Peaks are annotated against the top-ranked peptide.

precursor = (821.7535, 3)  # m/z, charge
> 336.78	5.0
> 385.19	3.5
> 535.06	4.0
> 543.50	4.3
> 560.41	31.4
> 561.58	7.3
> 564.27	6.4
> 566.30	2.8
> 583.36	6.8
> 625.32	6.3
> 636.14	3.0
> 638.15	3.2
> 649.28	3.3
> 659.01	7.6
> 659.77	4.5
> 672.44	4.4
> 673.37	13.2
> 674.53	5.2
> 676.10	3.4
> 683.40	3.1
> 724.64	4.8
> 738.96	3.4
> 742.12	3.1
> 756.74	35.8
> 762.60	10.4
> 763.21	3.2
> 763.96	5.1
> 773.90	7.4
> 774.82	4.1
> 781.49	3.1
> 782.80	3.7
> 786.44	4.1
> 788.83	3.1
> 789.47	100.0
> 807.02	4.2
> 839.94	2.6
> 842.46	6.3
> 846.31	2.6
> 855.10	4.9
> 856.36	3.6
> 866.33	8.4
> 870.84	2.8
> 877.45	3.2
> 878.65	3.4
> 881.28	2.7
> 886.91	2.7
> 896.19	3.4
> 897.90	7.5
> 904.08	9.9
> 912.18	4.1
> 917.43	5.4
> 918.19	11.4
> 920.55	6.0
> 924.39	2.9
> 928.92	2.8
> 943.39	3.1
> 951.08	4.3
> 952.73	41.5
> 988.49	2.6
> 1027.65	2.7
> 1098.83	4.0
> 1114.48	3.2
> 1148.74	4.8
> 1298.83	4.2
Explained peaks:
- y3, 560.41
- y4, 673.37
- y5, 786.44
- y6, 917.43
- y8^2+, 566.30
- y11^2+, 763.96
- b10^2+, 773.90
- b13^2+, 952.73
- b3-NH3, 649.28
- b4-H3PO4, 683.40
- precursor-H3PO4^3+, 789.47
- y3 M+1, 561.58
- y4 M+1, 674.53
Sequence: [TMT6plex]-RS[Phospho]LDRLDS[Phospho]VDMLLPSK[TMT6plex]
Confidence: 0.99
PTMs: a TMT 6/10/11-plex tag on the N-terminus, phosphorylation on S2, phosphorylation on S8 and a TMT 6/10/11-plex tag on K16
Chemical formula: C94[13C]8H179N25[15N]2O36P2S
Mass error: -1.0 ppm
Protein: Disks large-associated protein 4 (Dlgap4, B1AZP2)
Protein positions: 414-429
Species: Mus musculus
Observed mass: 2462.239 Da
Residues whose order the peaks leave open: R1-R5, L6-S8, V9-D10, P14-K16

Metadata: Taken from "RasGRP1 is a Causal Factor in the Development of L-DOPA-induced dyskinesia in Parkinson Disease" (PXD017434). Source organism: Mus musculus. The study asks how striatal RasGRP1 contributes to L-DOPA-induced dyskinesia in a 6-hydroxydopamine lesioned mouse model of Parkinson disease. Striatum from wild type and RasGRP1 knockout mice treated with L-DOPA was analysed by TMT-labelled phosphoproteomics, with both genotypes multiplexed in each plex. The proteins were cleaved with trypsin. Precursors were fragmented using CID; instrument: Orbitrap Fusion. Expect fragment mass errors of up to 0.5 m/z.